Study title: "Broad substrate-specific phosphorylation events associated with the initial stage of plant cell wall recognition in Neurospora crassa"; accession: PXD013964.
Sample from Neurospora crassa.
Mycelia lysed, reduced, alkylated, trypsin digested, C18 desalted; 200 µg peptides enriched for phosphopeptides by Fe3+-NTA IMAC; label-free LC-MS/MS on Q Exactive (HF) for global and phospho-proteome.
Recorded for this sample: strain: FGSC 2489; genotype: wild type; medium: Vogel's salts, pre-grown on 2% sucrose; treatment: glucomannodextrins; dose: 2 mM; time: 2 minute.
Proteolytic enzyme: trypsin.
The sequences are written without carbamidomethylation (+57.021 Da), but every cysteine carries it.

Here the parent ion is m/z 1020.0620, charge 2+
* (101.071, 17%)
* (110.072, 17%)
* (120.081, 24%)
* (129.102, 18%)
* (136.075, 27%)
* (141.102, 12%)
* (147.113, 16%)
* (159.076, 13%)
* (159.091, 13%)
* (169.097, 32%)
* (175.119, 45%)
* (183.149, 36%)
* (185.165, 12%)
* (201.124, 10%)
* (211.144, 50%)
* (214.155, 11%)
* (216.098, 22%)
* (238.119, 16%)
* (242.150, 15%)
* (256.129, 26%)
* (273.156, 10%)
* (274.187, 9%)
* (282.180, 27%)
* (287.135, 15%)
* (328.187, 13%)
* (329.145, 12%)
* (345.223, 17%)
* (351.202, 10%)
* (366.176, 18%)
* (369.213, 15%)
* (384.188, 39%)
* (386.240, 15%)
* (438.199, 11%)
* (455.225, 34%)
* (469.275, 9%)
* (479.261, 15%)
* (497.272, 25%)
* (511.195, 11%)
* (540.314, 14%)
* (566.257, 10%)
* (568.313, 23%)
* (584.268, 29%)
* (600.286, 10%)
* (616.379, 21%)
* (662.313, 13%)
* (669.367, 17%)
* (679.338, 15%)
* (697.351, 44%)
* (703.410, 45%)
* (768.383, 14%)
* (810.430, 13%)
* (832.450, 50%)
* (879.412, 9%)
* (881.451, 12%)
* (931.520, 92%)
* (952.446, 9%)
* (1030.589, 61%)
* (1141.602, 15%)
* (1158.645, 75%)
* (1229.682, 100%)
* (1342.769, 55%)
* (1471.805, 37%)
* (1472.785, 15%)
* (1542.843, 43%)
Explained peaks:
175.119: y1 +R
274.187: y2 +V
345.223: y3 +A
616.379: y6 +GTL
703.410: y7 +S
832.450: y8 +E
931.520: y9 +V
1030.589: y10 +V
1158.645: y11 +Q
1229.682: y12 +A
1342.769: y13 +L
1471.805: y14 +E
1542.843: y15 +A
211.144: b2 +LP
282.180: b3 +A
369.213: b4 +S
497.272: b5 +Q
568.313: b6 +A
697.351: b7 +E
810.430: b8 +L
351.202: b4-H2O
479.261: b5-H2O
679.338: b7-H2O
183.149: a2
469.275: a5
540.314: a6
141.102: internal PA-CO
159.076: internal AS
169.097: internal PA
216.098: internal SQ
238.119: internal PAS-H2O
256.129: internal PAS
287.135: internal ASQ
328.187: internal VVE
329.145: internal QAE
384.188: internal PASQ
455.225: internal PASQA
584.268: internal PASQAE
101.071: Imm-Q
Shortlist:
* LPASQAELAQVVESGTLAVR: almost certain
Elemental formula: C88H151N25O30
Error: +1.8 ppm
Matched intensity: 78%
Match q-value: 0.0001
Neutral mass: 2038.109 Da